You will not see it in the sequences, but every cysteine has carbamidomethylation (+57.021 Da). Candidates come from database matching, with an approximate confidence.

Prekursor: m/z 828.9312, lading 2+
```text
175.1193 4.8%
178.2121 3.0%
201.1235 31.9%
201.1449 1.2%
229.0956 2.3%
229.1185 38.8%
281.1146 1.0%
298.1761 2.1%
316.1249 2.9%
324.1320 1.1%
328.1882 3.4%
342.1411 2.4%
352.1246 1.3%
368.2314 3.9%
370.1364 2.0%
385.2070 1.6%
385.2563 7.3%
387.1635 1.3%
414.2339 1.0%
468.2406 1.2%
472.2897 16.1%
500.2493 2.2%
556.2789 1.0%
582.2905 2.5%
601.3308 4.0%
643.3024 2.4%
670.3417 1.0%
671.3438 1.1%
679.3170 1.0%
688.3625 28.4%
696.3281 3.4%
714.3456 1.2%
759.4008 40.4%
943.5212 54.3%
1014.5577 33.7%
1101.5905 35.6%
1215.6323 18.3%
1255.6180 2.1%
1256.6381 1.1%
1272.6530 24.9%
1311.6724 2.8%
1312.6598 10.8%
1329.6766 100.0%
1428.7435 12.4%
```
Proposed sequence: DLVGGNSALAASESPLR (secure)
Mods: none
Chemical formula: C69H117N21O26
Calculated monoisotopic mass: 1655.8479 Da
Backbone bonds with an ion: 13 of 16
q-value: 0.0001
From protein: Arf-GAP with coiled-coil, ANK repeat and PH domain-containing protein 2 (LOC113498610, A0A7E5W1I1)
Residues: 530-546
Organism: Trichoplusia ni
Neutral mass: 1655.848 Da
Order taken from the database: D1-L2, L9-A10, P15-L16
Assigned peaks:
ion	m/z
y_1	175.1193
a_2	201.1235
internal-GGN	229.0956
b_2	229.1185
internal-SPL	298.1761
internal-GGNS	316.1249
b_3	328.1882
y_3-NH3	368.2314
b_4	385.2070
y_3	385.2563
y_4	472.2897
y_5	601.3308
b_7	643.3024
y_6	688.3625
b_8-H2O	696.3281
b_8	714.3456
y_7	759.4008
y_9	943.5212
y_10	1014.5577
y_11	1101.5905
y_12	1215.6323
y_13-NH3	1255.6180
y_13	1272.6530
y_14-H2O	1311.6724
y_14-NH3	1312.6598
y_14	1329.6766
y_15	1428.7435

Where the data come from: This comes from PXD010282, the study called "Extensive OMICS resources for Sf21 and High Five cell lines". Species in the dataset: Spodoptera frugiperda and Trichoplusia ni. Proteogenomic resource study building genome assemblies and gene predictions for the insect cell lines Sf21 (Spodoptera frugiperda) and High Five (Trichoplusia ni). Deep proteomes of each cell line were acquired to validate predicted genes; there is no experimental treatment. Sample details: strain: High Five; material: cells; extract: tryptic peptides, high pH reversed-phase prefractionated; method: MaxQuant Andromeda peak list, HCD FTMS. Proteins were subjected to digestion with trypsin. Fragment m/z values are singly charged equivalents where a charge could be assigned, and as recorded otherwise.